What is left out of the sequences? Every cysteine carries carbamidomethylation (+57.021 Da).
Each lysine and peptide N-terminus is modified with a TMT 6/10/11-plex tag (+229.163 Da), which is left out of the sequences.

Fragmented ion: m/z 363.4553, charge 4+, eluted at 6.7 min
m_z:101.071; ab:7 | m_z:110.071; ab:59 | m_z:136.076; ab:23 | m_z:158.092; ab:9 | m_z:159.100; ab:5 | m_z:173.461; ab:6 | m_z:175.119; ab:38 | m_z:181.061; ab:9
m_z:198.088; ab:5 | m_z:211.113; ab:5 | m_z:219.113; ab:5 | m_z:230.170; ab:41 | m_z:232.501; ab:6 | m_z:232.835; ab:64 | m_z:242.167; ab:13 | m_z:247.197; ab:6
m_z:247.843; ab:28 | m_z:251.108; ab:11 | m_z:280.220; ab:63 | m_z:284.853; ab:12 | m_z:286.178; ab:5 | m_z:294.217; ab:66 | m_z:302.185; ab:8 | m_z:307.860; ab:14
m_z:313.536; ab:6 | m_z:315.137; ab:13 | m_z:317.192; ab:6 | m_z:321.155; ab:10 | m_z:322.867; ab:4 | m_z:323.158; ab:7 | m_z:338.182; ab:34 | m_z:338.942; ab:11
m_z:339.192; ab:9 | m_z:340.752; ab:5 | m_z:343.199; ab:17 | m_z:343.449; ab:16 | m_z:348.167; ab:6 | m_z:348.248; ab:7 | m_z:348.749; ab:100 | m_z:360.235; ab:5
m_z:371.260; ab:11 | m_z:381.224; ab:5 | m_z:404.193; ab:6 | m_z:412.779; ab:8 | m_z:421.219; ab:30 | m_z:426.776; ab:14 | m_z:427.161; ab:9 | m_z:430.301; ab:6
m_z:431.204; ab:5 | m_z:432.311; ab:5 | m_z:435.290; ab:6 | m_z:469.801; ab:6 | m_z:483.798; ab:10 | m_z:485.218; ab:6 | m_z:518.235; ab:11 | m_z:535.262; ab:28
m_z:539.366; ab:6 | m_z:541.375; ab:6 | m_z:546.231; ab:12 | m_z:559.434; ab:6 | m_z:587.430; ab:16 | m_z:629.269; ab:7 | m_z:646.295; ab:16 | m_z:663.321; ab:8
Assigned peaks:
  101.071 Imm-Q
  110.071 Imm-H
  136.076 Imm-Y
  158.092 y1-NH3
  175.119 y1
  230.170 cleaved tag
  242.167 b2^3
  284.853 b3^3
  294.217 b1^2
  321.155 y2-NH3
  322.867 b4^3
  338.182 y2
  421.219 y3-CH4SO
  426.776 b3^2
  483.798 b4^2
  485.218 y3
  535.262 y4-CH4SO
  559.434 a1
  587.430 b1
  663.321 y5-CH4SO
Potential peptides:
- KHQNM[Oxidation]YR (confident, 99%)
Modifications: oxidation on M5; Chemical formula: C57[13C]8H105N17[15N]2O16S; Calculated monoisotopic mass: 1449.7916 Da; Error: +0.3 ppm; Share of listed intensity explained: 43%; Bonds covered: 6 of 6; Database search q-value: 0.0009; Protein match: Carnitine O-palmitoyltransferase 1, muscle isoform (CPT1B, Q92523); Taxon: Homo sapiens; Stretches of unproven order: none

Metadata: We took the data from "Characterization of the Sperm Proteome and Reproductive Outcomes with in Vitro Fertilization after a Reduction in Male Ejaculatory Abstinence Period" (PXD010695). Sample origin: Homo sapiens. For digestion, trypsin was used. MS instrument: Orbitrap Fusion | fragmentation: HCD.